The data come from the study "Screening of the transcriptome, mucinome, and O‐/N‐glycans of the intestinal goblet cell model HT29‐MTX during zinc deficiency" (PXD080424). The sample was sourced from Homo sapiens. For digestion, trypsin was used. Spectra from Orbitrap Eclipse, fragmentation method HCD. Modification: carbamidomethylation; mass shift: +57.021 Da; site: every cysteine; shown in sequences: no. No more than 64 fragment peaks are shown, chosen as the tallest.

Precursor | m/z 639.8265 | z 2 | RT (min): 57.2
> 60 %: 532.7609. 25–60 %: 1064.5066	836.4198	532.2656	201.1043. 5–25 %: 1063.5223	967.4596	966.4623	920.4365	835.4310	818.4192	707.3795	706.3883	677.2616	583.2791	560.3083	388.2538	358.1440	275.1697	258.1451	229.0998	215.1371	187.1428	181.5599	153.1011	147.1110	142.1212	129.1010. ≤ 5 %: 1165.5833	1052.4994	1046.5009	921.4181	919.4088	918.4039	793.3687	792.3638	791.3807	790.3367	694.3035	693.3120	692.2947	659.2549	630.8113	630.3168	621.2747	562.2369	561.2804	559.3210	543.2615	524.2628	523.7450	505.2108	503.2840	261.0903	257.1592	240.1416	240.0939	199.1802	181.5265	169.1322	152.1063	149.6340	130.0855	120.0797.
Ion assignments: 120.0797 = immonium F; 129.1010 = y1-H2O+; 130.0855 = y1-NH3+; 147.1110 = y1+; 187.1428 = a2+; 201.1043 = int PM-CO; 215.1371 = b2+; 229.0998 = int PM; 257.1592 = y2-H2O+; 258.1451 = y2-NH3+; 261.0903 = int ME; 275.1697 = y2+; 358.1440 = int PME; 388.2538 = y3+; 503.2840 = y4+; 505.2108 = int PMEF; 523.7450 = y9-H2O++; 532.7609 = y9++; 560.3083 = y5+; 562.2369 = int PMEFG; 583.2791 = y10++; 630.8113 = parent-H2O++; 677.2616 = int PMEFGN(+0.98); 707.3795 = y6+; 818.4192 = y7-H2O+; 836.4198 = y7+; 967.4596 = y8+; 1046.5009 = y9-H2O+; 1064.5066 = y9+
Best candidate: LTPMEFGN(+0.98)LQK
P(correct): 0.99
Modifications: deamidation on N8
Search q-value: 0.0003
Protein match: Mucin-5AC (MUC5AC, P98088)
Residues: 230-240
Observed mass: 1277.638 Da
Residues whose order the peaks leave open: none